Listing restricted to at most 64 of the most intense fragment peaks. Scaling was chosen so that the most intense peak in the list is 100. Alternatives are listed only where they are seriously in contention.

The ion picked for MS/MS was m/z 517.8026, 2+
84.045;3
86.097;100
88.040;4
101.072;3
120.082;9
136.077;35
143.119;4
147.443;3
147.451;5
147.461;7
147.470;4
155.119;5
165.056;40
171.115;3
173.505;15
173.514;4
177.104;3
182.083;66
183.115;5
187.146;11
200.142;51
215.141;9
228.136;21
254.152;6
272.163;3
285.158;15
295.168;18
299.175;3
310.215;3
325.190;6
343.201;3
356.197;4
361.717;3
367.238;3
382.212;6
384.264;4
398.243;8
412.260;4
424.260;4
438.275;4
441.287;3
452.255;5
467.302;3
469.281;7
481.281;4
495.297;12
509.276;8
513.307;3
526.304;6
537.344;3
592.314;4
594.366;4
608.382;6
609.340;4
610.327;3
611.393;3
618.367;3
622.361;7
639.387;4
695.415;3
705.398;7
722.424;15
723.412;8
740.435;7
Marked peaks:
immonium L/I	86.097
immonium Y	136.077
int IG-CO	143.119
int IG	171.115
y1	182.083
int LT-CO	187.146
a2	200.142
int LT	215.141
b2	228.136
int GLT-H2O	254.152
int GLT	272.163
b3	285.158
y2	295.168
int GLAG	299.175
int AGLT	343.201
b4	398.243
a5	441.287
b5-NH3	452.255
b5	469.281
b6-NH3	509.276
b6	526.304
a7	611.393
b7-NH3	622.361
b7	639.387
b8-H2O	722.424
b8-NH3	723.412
b8	740.435
Likeliest peptide: NIGLAGLTLY, 99%
Theoretical neutral mass: 1033.5808 Da | Error: +9.5 ppm | Share of listed intensity explained: 67% | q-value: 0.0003 | Source protein: Phosphoserine aminotransferase (SER1, P33330) | Taxon: Saccharomyces cerevisiae | Observed mass: 1033.591 Da | Cleavage: one end was not made by the enzyme

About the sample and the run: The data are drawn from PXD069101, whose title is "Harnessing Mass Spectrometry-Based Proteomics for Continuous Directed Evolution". The sample derives from Saccharomyces cerevisiae. Sample details: method: nano C18 LC, Orbitrap Fusion DDA, label-free. Peptides were generated by digestion with trypsin. The peptide ions were fragmented by HCD.